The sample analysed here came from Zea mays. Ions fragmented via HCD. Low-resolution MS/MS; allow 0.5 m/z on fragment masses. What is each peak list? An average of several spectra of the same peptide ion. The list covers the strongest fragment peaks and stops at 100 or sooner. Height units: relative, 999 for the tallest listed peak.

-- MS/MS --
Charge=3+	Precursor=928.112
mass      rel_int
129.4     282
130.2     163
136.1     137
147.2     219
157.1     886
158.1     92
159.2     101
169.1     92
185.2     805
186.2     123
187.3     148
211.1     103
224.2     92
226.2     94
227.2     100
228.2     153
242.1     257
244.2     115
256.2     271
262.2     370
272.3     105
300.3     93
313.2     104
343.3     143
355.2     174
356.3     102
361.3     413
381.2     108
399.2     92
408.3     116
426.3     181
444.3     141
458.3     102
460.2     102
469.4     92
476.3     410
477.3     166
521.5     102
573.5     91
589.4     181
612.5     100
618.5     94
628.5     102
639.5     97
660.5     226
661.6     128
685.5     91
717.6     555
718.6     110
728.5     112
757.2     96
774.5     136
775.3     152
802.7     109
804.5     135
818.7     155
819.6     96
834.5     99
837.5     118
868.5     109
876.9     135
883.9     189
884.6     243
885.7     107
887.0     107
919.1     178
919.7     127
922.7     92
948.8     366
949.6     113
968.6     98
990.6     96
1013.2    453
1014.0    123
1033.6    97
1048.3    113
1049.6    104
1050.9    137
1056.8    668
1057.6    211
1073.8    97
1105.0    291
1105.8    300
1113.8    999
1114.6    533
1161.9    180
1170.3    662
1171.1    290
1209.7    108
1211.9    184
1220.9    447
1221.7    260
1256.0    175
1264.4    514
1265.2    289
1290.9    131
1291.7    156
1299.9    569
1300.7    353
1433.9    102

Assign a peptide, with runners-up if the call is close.
ALASTLNSEEMSDLRDQFNAIDVDK - 99%

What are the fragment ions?
y19²⁺ (1113.8), a2 (157.1), b2 (185.2), y18²⁺ (1056.8), y20²⁺ (1170.3), y23²⁺ (1299.9), y12²⁺ (717.6), y22²⁺ (1264.4), y17²⁺ (1013.2), y21²⁺ (1220.9), y3 (361.3), y4 (476.3), y2 (262.2), y16²⁺ (948.8), b3 (256.2), y6 (660.5), y1 (147.2), y15²⁺ (883.9), y5 (589.4), b5-H2O (426.3), y4 13C (477.3), y14²⁺ (818.7), a3 (228.2), y13²⁺ (775.3), b4 (343.3), b5 (444.3), y7 (774.5), y6 13C (661.6), y2-H2O (244.2), y9 (1049.6), y12 (1433.9)

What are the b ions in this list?
b2, b3, b4 and b5.

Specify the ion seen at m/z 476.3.
The ion y4 accounts for m/z 476.3: the last 4 residues (DVDK), charge 1+.

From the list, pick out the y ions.
y1, y2, y3, y4, y5, y6, y7, y9, y12, y13, y14, y15, y16, y17, y18, y19, y20, y21, y22 and y23.